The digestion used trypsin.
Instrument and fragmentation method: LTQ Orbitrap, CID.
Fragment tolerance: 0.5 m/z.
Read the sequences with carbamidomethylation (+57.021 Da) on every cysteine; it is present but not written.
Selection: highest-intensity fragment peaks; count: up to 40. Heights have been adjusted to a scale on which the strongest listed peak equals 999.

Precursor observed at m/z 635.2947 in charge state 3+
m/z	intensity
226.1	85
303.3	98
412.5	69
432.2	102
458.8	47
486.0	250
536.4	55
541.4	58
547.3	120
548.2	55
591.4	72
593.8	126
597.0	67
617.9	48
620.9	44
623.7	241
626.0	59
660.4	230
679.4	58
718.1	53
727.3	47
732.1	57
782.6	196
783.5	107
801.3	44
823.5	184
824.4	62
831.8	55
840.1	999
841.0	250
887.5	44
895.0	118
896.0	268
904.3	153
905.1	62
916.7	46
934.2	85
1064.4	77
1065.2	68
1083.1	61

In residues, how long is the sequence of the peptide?
It has 15 residues.

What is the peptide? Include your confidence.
{"PQDTFESEFYLDEKR": "99%"}

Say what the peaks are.
226.1 is b2, 303.3 is y2, 432.2 is y3, 458.8 is b8-H2O++, 486.0 is y7++, 547.3 is y4, 548.2 is y4 M+1, 593.8 is y9++, 660.4 is y5, 679.4 is b11++, 732.1 is y11++, 782.6 is y12++, 801.3 is b13++, 823.5 is y6, 824.4 is y6 M+1, 840.1 is y13++, 895.0 is y14-H2O++, 904.3 is y14++, 934.2 is b8, 1064.4 is b9-NH3

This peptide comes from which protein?
Serine protease inhibitor A3K (Serpina3k, P07759), residues 222 to 236; number of other genes with the same peptide: 1.